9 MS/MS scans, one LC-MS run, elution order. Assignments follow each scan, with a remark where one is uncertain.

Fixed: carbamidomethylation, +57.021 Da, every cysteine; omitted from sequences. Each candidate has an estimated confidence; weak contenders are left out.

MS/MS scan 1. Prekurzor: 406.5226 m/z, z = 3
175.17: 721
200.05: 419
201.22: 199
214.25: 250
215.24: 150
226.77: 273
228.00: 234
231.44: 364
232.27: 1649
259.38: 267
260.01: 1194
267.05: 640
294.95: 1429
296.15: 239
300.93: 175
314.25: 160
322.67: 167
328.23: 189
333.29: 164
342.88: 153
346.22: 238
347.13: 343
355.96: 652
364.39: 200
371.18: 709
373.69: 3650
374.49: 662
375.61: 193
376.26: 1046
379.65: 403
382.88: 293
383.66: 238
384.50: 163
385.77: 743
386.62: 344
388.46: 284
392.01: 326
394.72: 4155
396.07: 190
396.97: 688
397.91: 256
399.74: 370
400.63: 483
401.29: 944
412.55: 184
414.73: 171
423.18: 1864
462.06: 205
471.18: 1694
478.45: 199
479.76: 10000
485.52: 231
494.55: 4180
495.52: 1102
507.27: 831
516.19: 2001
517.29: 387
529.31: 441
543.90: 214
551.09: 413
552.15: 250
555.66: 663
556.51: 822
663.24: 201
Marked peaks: {"175.17": "y1", "232.27": "a2", "260.01": "b2", "376.26": "y3", "423.18": "y7(2+)", "479.76": "y8(2+)", "507.27": "y4", "529.31": "y9(2+)"}
Ranking: {"CVLSNHMSNR": "very high"}
Explained intensity: 34%
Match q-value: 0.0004
Order taken from the database: S4-H6, S8-N9

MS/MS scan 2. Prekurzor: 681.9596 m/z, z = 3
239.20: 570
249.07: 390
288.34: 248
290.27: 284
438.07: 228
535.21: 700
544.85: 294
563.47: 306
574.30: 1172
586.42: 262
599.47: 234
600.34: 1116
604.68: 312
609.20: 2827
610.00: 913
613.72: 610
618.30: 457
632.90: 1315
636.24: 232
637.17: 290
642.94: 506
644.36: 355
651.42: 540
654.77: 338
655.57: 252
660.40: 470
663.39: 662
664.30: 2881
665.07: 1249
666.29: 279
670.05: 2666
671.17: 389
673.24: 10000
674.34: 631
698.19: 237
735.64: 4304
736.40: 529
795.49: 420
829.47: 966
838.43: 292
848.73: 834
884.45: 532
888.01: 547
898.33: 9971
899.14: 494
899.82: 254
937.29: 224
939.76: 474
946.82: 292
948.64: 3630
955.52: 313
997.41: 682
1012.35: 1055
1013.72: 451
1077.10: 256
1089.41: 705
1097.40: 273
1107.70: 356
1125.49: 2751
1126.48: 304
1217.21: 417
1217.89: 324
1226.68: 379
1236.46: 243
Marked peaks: {"249.07": "y2", "535.21": "b5-H2O", "574.30": "y5", "632.90": "b17(3+)", "735.64": "b13(2+)", "848.73": "b15(2+)", "898.33": "b16(2+)", "948.64": "b17(2+)", "955.52": "b9", "1089.41": "y9"}
Ranking: {"NHVDSADSEEKEEPEVTE": "high"}
Explained intensity: 35%
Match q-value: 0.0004
Order taken from the database: N1-E9, E10-E13, P14-E15

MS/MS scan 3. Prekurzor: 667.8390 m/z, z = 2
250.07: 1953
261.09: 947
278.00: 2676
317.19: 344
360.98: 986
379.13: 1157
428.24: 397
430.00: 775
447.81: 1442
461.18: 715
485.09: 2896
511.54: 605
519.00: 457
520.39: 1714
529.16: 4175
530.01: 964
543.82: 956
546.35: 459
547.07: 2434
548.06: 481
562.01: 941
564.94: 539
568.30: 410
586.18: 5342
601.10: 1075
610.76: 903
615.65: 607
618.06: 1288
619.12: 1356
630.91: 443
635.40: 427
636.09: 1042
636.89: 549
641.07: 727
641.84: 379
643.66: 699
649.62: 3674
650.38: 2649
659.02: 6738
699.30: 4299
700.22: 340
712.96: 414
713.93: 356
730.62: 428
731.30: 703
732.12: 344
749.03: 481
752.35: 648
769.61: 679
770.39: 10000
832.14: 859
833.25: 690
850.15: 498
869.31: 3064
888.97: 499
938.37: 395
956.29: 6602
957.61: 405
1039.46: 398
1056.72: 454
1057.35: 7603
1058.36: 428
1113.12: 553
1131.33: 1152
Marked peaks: {"250.07": "a2", "261.09": "b2-NH3", "278.00": "b2", "360.98": "b3-H2O", "379.13": "b3", "428.24": "y4", "485.09": "y5", "520.39": "y11-H2O(2+)", "529.16": "y11(2+)", "547.07": "b5-H2O", "564.94": "b5", "586.18": "y6", "610.76": "y12(2+)", "618.06": "b6-H2O", "619.12": "b6-NH3", "636.09": "b6", "636.89": "b6 13C", "659.02": "precursor-H2O(2+)", "699.30": "y7", "700.22": "y7 13C", "731.30": "b7-H2O", "752.35": "y8-H2O", "770.39": "y8", "832.14": "b8-H2O", "850.15": "b8", "869.31": "y9", "938.37": "y10-H2O", "956.29": "y10", "1039.46": "y11-H2O", "1057.35": "y11", "1058.36": "y11 13C", "1131.33": "b11"}
Ranking: {"NYTSVAITGSHGK": "very high"}
Explained intensity: 75%
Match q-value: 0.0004
Order taken from the database: S10-H11, G12-K13

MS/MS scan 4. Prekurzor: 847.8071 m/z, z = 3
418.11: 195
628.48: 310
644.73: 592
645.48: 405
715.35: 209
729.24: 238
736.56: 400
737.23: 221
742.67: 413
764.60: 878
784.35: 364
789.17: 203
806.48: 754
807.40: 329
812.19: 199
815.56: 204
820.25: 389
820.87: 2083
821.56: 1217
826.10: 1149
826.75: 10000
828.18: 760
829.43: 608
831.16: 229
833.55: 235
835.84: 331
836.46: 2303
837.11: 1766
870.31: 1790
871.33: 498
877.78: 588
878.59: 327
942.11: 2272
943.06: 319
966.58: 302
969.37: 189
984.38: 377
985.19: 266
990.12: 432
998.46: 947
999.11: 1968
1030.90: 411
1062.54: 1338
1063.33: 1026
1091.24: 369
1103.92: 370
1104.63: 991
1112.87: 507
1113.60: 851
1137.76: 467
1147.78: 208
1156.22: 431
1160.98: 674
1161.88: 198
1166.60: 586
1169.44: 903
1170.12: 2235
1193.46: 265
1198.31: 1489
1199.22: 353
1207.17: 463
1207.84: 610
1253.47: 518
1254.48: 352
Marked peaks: {"764.60": "b14(2+)", "820.87": "b15(2+)", "836.46": "y15(2+)", "870.31": "b8", "871.33": "b8 13C", "942.11": "b17(2+)", "969.37": "b9", "998.46": "b18(2+)", "1170.12": "b21(2+)", "1198.31": "b22(2+)"}
Ranking: {"RPM(ox)LVAADVYRPAAINQLQTLGK": "very high"}
Explained intensity: 28%
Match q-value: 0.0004
Order taken from the database: R1-D8, Y10-A14, N16-Q17, Q19-L21

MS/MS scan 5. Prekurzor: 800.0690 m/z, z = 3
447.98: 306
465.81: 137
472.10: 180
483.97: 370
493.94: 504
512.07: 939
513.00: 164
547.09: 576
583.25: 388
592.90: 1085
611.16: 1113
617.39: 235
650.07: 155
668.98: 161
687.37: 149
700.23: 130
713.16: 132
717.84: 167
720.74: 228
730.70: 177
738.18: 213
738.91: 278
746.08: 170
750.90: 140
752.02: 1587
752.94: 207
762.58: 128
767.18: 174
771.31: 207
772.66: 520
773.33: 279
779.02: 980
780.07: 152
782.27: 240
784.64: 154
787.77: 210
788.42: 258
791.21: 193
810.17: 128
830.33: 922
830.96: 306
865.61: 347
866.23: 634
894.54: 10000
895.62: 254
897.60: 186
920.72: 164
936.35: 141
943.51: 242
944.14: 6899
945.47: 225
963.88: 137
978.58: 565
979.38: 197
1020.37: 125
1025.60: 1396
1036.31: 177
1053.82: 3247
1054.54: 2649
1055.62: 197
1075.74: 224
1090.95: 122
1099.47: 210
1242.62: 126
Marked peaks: {"512.07": "b5", "513.00": "b5 13C", "611.16": "b6", "617.39": "y10(2+)", "752.02": "y20(3+)", "773.33": "b15-H2O(2+)", "830.33": "y14(2+)", "866.23": "y15(2+)", "894.54": "y16(2+)", "944.14": "y17(2+)", "1025.60": "y18(2+)", "1053.82": "y19(2+)"}
Ranking: {"SGM(ox)GYVGAANLQELRDNAQFIK": "very high"}
Explained intensity: 63%
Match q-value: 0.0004
Order taken from the database: S1-G2, A9-Q12, E13-K22

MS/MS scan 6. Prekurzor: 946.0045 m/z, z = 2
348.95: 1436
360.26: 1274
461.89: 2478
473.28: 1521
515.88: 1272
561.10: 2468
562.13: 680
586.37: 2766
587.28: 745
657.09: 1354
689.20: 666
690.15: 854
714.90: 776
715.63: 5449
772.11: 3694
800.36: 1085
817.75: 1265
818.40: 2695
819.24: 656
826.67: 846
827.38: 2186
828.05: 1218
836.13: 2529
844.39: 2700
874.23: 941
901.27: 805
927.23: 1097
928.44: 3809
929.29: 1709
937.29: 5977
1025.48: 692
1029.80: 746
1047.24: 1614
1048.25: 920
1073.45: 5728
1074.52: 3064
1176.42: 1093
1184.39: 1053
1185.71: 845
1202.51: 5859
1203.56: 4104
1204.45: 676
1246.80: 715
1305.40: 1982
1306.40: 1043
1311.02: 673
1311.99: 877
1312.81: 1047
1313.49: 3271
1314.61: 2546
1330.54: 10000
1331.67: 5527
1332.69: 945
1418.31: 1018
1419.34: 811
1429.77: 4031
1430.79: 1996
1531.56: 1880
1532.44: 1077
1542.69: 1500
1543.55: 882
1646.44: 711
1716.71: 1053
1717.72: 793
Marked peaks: {"348.95": "b3", "360.26": "y3", "461.89": "b4", "473.28": "y4 or y8(2+)", "561.10": "b5", "562.13": "b5 13C", "586.37": "y5", "587.28": "y5 13C", "689.20": "b6", "715.63": "y12(2+)", "772.11": "y13(2+)", "800.36": "b7-H2O", "818.40": "b7", "819.24": "b7 13C", "836.13": "y14(2+)", "844.39": "y7", "928.44": "b8-H2O", "937.29": "precursor-H2O(2+)", "1047.24": "b9", "1048.25": "b9 13C", "1073.45": "y9", "1074.52": "y9 13C", "1176.42": "b10", "1202.51": "y10", "1203.56": "y10 13C", "1305.40": "b11", "1306.40": "b11 13C", "1313.49": "y11-NH3", "1314.61": "y11-NH3 13C", "1330.54": "y11", "1331.67": "y11 13C", "1429.77": "y12", "1430.79": "y12 13C", "1531.56": "b13", "1532.44": "b13 13C", "1542.69": "y13", "1543.55": "y13 13C", "1716.71": "b15", "1717.72": "b15 13C"}
Ranking: {"GYQLVQEKTEELLNAR": "very high"}
Explained intensity: 80%
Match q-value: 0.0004
Order taken from the database: G1-Y2, K8-T9, N14-A15

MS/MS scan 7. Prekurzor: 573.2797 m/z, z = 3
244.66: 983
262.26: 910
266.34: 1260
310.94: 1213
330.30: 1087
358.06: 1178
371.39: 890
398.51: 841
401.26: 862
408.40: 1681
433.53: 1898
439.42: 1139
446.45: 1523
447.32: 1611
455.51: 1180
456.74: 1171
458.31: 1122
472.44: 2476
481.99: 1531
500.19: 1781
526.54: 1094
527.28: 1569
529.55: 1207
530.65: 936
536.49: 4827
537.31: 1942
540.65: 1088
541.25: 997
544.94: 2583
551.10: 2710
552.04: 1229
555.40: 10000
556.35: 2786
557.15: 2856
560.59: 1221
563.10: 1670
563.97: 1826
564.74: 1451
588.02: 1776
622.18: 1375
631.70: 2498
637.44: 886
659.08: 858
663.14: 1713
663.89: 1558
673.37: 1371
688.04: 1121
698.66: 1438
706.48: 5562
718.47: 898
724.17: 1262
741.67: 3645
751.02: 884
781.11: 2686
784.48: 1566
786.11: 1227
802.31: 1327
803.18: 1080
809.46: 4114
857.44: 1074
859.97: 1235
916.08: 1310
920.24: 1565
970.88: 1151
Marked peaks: {"637.44": "y11(2+)", "688.04": "y12(2+)", "802.31": "b7 or y7"}
Ranking: {"DDITEEVNNLLDTAR": "low"}

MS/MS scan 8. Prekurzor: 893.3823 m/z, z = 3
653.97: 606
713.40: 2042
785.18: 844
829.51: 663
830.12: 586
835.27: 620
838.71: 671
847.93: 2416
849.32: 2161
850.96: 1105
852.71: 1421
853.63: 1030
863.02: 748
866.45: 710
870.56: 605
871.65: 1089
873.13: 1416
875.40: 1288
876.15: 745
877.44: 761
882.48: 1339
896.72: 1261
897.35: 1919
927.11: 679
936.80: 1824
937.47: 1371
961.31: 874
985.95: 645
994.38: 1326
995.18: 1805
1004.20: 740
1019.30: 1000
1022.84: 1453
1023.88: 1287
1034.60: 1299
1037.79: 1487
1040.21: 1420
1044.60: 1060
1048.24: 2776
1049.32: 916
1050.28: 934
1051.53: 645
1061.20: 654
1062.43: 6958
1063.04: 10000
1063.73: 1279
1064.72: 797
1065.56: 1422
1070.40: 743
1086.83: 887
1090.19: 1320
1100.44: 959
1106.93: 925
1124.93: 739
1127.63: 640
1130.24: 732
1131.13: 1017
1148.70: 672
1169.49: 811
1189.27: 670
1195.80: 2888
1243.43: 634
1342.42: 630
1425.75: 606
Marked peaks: {"785.18": "b6", "882.48": "y7-H2O or b7-H2O", "1342.42": "y11"}
Ranking: {"TEFLYMDSSDFPTEDEQFDAYK": "low"}

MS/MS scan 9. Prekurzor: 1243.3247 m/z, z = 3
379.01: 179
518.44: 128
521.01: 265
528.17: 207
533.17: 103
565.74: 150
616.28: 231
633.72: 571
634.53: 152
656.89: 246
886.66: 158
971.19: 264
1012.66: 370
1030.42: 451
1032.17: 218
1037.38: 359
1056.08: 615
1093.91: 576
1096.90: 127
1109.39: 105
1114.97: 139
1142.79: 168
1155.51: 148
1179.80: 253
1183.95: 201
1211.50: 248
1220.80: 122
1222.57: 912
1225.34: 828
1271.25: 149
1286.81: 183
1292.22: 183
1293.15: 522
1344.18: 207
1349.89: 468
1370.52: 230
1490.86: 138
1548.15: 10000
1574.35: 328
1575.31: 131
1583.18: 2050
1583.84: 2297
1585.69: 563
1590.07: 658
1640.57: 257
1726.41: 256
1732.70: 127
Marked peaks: {"379.01": "b3", "616.28": "b6-H2O", "656.89": "y12(2+)", "1032.17": "y29(3+)", "1056.08": "y30(3+)", "1370.52": "b13", "1548.15": "y29(2+)", "1574.35": "y30-H2O(2+)", "1583.18": "y30(2+)"}
Ranking: {"TYNAIAPEGLNLLNADQFVLNSGANPDGIILRSEK": "high"}
Explained intensity: 52%
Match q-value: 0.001
Order taken from the database: T1-N3, A4-I5, P7-L13, N14-G23, A24-K35

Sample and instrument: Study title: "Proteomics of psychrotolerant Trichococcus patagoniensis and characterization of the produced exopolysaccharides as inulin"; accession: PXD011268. The sample analysed here came from Trichococcus patagoniensis. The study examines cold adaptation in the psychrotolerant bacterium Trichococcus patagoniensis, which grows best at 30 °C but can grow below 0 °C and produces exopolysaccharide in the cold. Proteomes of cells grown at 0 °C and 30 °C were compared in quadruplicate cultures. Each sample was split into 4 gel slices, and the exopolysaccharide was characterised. Recorded for this sample: strain: DSM 18806T; material: cells; treatment: growth at 30 °C; extract: French press lysate, in-gel tryptic digest; fraction: gel slice b. Peptides were produced with trypsin as the protease. The fragmentation method was CID, and the measurements were made on LTQ Orbitrap. Low-resolution MS/MS; allow 0.5 m/z on fragment masses.